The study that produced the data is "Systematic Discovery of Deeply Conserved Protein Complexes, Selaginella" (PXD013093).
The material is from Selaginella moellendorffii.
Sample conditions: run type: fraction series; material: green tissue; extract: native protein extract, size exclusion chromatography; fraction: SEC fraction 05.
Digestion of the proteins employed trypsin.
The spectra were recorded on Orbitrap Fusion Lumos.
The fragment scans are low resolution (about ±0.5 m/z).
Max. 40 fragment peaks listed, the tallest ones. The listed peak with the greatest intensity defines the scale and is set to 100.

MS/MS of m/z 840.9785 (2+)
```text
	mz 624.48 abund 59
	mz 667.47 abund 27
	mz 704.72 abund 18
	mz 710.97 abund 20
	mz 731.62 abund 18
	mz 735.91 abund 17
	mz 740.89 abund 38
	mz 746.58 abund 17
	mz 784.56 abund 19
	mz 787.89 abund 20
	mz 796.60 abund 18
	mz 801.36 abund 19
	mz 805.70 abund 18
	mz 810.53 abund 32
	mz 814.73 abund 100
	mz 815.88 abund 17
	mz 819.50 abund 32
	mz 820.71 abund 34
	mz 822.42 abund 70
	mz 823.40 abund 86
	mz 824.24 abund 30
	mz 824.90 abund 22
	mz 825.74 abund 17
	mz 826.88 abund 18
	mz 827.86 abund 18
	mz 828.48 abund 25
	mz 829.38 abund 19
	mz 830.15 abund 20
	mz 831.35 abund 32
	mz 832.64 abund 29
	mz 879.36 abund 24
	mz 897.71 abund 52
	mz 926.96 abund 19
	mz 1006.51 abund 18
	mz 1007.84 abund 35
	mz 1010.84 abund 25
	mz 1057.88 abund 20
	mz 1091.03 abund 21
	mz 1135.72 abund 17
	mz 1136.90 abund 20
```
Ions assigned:
624.48,y6
784.56,b7
810.53,y7
897.71,y8
1010.84,y9
1057.88,b9
1136.90,b10-H2O
Sequence: IFSPLLLSWPSPAPR
Probability correct: 0.90
Theoretical neutral mass: 1679.9399 Da | Intensity explained: 20% | Bond coverage: 4 of 14 | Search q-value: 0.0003 | Observed mass: 1679.942 Da | Residues whose order the peaks leave open: I1-L6, P10-R15